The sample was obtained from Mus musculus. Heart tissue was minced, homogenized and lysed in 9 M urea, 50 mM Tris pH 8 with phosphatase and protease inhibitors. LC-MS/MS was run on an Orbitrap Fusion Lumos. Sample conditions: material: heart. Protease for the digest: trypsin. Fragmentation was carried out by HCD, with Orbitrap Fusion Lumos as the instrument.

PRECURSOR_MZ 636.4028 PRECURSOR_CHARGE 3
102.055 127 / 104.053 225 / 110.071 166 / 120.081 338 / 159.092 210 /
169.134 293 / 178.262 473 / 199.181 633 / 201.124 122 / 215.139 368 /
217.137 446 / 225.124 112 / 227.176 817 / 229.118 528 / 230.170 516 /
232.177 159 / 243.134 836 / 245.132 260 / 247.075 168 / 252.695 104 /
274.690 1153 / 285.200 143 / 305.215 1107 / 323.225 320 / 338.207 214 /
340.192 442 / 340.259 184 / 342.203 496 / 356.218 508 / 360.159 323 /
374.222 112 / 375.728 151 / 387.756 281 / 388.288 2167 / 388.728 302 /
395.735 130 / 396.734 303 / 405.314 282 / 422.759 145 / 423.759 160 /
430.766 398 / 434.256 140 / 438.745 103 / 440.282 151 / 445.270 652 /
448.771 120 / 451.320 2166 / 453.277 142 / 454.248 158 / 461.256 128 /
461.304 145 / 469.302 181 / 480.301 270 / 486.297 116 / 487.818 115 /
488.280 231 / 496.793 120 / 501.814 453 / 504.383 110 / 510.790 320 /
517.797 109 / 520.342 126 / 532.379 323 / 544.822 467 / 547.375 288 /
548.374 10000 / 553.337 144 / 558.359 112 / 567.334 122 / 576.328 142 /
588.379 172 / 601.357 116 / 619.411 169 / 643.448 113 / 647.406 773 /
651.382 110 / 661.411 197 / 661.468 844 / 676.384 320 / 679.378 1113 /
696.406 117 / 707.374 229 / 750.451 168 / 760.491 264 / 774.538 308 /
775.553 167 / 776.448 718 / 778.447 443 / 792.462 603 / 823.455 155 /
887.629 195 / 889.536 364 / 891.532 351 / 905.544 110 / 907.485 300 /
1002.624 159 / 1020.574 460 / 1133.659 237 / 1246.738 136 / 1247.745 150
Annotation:
mz,ion
451.320,y1+ +K(+304.21)
548.374,y2+ +P
274.690,y2++
774.538,y4+ +LL
887.629,y5+ +L
245.132,b2+ +LM
360.159,b3+ +D
792.462,b4+ +K(+304.21)
396.734,b4++
891.532,b5+ +V
1020.574,b6+ +E
510.790,b6++
1133.659,b7+ +L
567.334,b7++
1246.738,b8+ +L
643.448,y3-H2O+
217.137,a2+
199.181,internal-LL-CO
201.124,internal-VE-CO
215.139,internal-EL-CO
225.124,internal-EL-H2O
227.176,internal-LL
229.118,internal-VE
243.134,internal-EL
247.075,internal-MD
338.207,internal-ELL-H2O
340.259,internal-LLL
342.203,internal-VEL
356.218,internal-ELL
469.302,internal-ELLL
504.383,internal-K(+304.21)V-CO
532.379,internal-K(+304.21)V
647.406,internal-DK(+304.21)V
679.378,internal-MDK(+304.21)
776.448,internal-DK(+304.21)VE
778.447,internal-MDK(+304.21)V
102.055,immonium E
104.053,immonium M
305.215,cleaved tag
1247.745,b8+ isotope
Leading candidate: LMDK(+304.21)VELLLPK(+304.21)
How sure: 99%
PTMs: a TMTpro tag on K4 and a TMTpro tag on K11; From protein: Mitochondrial pyruvate carrier 2 (Mpc2, Q9D023); Location: 16-26; Taxon: Mus musculus; Measured neutral mass: 1906.187 Da; Residues the ladder does not order: L1-M2